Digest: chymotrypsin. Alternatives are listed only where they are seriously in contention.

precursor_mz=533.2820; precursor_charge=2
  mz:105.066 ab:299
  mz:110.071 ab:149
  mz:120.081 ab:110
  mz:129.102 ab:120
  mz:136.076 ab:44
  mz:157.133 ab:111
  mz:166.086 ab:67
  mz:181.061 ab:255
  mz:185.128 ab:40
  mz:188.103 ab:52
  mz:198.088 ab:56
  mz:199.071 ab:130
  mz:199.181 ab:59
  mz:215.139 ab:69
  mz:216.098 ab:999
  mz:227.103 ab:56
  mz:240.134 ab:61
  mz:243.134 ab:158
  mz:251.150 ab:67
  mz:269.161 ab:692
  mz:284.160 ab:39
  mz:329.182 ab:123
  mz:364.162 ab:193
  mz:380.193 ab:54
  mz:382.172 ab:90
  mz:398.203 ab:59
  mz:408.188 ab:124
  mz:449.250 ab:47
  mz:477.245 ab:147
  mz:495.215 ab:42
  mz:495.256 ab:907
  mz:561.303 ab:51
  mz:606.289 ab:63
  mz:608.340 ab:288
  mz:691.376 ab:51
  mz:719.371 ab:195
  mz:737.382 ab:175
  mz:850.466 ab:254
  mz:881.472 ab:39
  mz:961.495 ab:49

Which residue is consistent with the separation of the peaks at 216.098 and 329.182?
The distance between the peaks is 113.084, which fits the residue mass of leucine or isoleucine (L/I), 113.084.

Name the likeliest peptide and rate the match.
SQIELPEHL
Posterior probability: 0.99

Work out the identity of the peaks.
y2 269.161 | y3 398.203 | y4 495.256 | y5 608.340 | y6 737.382 | y7 850.466 | b2 216.098 | b3 329.182 | y2-H2O 251.150 | y3-H2O 380.193 | y4-H2O 477.245 | y6-H2O 719.371 | y8-NH3 961.495 | b2-H2O 198.088 | b2-NH3 199.071 | a2 188.103 | int. IE-CO 215.139 | int. PE 227.103 | int. IE 243.134 | int. PEH 364.162 | H immonium 110.071

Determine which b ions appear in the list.
b2 and b3.

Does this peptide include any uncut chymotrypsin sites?
No missed cleavages.

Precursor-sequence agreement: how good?
The error is -0.7 ppm relative to the theoretical m/z of 533.2824.

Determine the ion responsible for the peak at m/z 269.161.
The signal at m/z 269.161 corresponds to y2, namely the last 2 residues (HL), charge 1+.